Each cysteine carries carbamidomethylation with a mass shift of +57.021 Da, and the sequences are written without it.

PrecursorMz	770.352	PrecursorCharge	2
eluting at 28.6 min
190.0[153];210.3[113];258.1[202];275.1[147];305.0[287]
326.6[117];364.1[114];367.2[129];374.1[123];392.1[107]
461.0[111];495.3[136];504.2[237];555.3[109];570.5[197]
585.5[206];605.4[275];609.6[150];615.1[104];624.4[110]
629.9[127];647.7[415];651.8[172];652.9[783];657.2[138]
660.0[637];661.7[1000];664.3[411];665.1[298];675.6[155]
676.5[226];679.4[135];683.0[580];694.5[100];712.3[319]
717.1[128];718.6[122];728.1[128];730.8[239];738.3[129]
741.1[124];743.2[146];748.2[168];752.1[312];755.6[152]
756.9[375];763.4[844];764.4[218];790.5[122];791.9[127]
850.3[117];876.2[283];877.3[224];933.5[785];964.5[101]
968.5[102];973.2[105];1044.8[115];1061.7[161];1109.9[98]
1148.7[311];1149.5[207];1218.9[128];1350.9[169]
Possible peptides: {"(+42.01)-M(+15.99)DSSQGISATTQQK": 0.99}
Mods: acetylation on the N-terminus and oxidation on M1
Calculated mass: 1538.6883 Da
Explained intensity: 34%
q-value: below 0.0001
Observed mass: 1538.689 Da
Stretches of unproven order: T11-Q12, Q13-K14
Fragment ions: 275.1 (y2), 504.2 (y4), 605.4 (y5), 676.5 (y6), 763.4 (y7), 933.5 (y9), 1061.7 (y10), 1148.7 (y11), 1350.9 (y13), 190.0 (b1), 305.0 (b2), 392.1 (b3), 664.3 (b6), 258.1 (y2-NH3), 374.1 (b3-H2O), 461.0 (b4-H2O), 364.1 (a3), 764.4 (y7 13C), 1149.5 (y11 13C)

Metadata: Sample source (organism): Arabidopsis thaliana. The study asks how CLE45 peptide signalling through the receptor kinase BAM3 regulates its downstream effector MAKR5 in Arabidopsis vascular development. MAKR5-GFP was immunoprecipitated from wild-type or bam3-2 backgrounds after mock or CLE45 treatment in three experiments (roots, seedlings, VISUAL-assay cotyledons). Interactors and MAKR5 phosphorylation were analysed by LC-MS/MS. The sample: treatment: CLE45 peptide; material: roots; dose: 20 nM; time: 3 h treatment; extract: anti-GFP immunoprecipitate, gel lane 15-250 kDa. Protein cleavage by trypsin. The mass spectrometer was Orbitrap Fusion. Fragments were measured at unit resolution, so match them within 0.5 m/z.